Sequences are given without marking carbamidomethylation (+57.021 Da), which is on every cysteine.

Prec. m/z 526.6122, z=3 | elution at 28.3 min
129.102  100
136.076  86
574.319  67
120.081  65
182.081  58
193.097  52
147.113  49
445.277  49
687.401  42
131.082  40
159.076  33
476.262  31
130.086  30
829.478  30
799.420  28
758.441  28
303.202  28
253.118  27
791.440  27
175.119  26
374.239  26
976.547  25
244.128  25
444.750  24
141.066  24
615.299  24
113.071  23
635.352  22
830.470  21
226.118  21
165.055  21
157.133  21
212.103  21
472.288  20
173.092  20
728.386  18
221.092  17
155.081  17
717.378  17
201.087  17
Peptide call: GTAEDKFAALEAAGVK
Confidence: high
Modifications: none
Chemical formula: C69H112N18O24
Precursor mass error: +3.2 ppm
Intensity explained: 56%
From protein: Succinate--CoA ligase [ADP-forming] subunit alpha (sucD, B6EHV7)
Protein's organism: Aliivibrio salmonicida
Residues the ladder does not order: G1-T2, A3-K6, G14-V15
Fragment assignments: y1-H2O 129.10, y6 574.32, Imm-F 120.08, y1 147.11, y5 445.28, y7 687.40, a2 131.08, b2 159.08, y1-NH3 130.09, y9 829.48, y8 758.44, y3 303.20, y4 374.24, y10 976.55, int(DK) 244.13, b2-H2O 141.07, b3-H2O 212.10, int(TA) 173.09, int(TA-H2O) 155.08, int(AE) 201.09

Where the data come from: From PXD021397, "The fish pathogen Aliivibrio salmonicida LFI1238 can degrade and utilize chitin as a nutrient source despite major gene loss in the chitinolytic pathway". Species sampled: Aliivibrio salmonicida LFI1238. Sample conditions: strain: LFI1238; medium: minimal medium with 1% beta-chitin as sole carbon source; time: mid-exponential phase. For digestion, trypsin was used. Acquired on Q Exactive with HCD.